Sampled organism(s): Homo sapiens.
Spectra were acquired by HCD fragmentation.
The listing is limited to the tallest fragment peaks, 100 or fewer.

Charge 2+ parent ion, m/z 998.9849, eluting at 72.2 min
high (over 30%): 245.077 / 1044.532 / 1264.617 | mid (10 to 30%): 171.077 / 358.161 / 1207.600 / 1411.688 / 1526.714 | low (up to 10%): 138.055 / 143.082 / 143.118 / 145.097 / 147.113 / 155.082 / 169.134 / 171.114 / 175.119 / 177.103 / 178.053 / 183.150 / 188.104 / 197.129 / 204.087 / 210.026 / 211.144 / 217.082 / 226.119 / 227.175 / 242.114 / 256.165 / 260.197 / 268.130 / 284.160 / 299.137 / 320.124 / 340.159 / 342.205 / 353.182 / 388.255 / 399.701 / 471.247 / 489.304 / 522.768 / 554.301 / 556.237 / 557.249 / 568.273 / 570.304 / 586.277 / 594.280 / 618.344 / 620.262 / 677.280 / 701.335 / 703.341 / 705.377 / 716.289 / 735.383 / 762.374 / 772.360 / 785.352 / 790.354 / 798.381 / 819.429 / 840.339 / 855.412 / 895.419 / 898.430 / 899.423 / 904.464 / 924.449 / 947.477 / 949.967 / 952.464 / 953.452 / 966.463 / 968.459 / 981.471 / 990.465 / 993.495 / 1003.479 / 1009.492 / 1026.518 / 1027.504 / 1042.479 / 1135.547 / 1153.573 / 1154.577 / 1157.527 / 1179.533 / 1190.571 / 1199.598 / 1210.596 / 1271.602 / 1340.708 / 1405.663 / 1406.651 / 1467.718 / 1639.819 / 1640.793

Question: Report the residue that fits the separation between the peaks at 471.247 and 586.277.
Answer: Gap: 115.030 | Match: aspartate (D) | Residue mass: 115.027

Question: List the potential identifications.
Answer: DEILDFGYPQNSETGALK
Estimated confidence: fairly confident
Close rivals: none in contention

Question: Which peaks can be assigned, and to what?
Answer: 147.113 = y1 | 260.197 = y2 | 388.255 = y4 | 489.304 = y5 | 618.344 = y6 | 705.377 = y7 | 819.429 = y8 | 947.477 = y9 | 1044.532 = y10 | 522.768 = y10++ | 1207.600 = y11 | 1264.617 = y12 | 1411.688 = y13 | 1526.714 = y14 | 245.077 = b2 | 358.161 = b3 | 471.247 = b4 | 586.277 = b5 | 790.354 = b7 | 1026.518 = y10-H2O | 1027.504 = y10-NH3 | 1190.571 = y11-NH3 | 772.360 = b7-H2O | 217.082 = a2 | 990.465 = precursor-NH3++ | 226.119 = int PQ | 227.175 = int IL | 320.124 = int DFG | 340.159 = int PQN | 342.205 = int ILD | 556.237 = int PQNSE

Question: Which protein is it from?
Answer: AP-2 complex subunit mu (AP2M1, Q96CW1), residues 113 to 130.